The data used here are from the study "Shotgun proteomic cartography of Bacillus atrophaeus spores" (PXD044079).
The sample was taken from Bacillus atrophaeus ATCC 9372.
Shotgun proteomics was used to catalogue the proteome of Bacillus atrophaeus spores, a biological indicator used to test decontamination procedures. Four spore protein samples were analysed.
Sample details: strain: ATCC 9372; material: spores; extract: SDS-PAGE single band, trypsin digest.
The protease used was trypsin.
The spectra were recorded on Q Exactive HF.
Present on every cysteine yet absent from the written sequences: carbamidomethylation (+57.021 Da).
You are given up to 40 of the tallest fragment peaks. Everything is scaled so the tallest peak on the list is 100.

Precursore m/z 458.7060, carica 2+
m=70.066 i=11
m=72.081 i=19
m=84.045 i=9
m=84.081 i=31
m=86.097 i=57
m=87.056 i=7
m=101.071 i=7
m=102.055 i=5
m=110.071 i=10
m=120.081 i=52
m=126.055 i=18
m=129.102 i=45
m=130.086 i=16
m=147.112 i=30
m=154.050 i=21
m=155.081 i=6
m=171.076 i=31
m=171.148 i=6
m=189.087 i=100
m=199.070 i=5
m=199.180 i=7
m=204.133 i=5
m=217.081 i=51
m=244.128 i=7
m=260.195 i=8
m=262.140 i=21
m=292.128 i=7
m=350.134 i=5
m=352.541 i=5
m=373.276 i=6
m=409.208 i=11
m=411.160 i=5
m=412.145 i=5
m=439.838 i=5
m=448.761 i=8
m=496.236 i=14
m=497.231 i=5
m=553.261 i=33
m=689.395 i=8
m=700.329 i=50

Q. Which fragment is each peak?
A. y1 (147.112), y2 (262.140), y3 (409.208), y4 (496.236), y5 (553.261), y6 (700.329), b2 (217.081), y1-H2O (129.102), y1-NH3 (130.086), y2-H2O (244.128), b2-H2O (199.070), a2 (189.087), internal FGS (292.128), internal SFD (350.134), immonium E-H2O (84.045), immonium K-NH3 (84.081), immonium E (102.055), immonium F (120.081)

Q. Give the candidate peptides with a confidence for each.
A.
1. SEFGSFDK, 99%

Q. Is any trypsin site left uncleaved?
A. Zero.

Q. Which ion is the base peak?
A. The annotation at m/z 189.087 is a2, which stands for the first 2 residues (SE), charge 1+, minus CO.

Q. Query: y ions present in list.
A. y1, y2, y3, y4, y5 and y6.